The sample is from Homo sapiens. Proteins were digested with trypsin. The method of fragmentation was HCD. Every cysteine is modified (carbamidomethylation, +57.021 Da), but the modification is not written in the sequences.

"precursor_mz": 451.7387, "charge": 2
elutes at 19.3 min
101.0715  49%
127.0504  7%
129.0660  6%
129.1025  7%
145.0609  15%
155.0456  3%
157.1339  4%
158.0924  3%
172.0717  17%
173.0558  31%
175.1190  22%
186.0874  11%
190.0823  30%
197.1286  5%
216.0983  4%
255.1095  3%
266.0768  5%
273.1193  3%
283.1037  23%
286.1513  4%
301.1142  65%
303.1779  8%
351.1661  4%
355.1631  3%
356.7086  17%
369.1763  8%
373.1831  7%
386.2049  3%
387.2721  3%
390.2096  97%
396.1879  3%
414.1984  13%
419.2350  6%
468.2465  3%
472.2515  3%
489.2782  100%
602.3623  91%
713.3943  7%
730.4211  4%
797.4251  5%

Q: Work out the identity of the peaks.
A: 101.0715 is imm. Q; 145.0609 is a2; 155.0456 is b2-H2O; 158.0924 is y1-NH3; 173.0558 is b2; 175.1190 is y1; 186.0874 is int GQ; 216.0983 is int SQ; 273.1193 is a3; 283.1037 is b3-H2O; 286.1513 is y2-NH3; 301.1142 is b3; 303.1779 is y2; 356.7086 is y6-H2O^2; 373.1831 is y3-NH3; 386.2049 is a4; 390.2096 is y3; 396.1879 is b4-H2O; 414.1984 is b4; 472.2515 is y4-NH3; 489.2782 is y4; 602.3623 is y5; 713.3943 is y6-NH3; 730.4211 is y6

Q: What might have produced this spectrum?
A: DGQLVSQR
Est. probability: 99%

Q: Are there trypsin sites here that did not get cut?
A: None.

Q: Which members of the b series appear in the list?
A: b2, b3 and b4.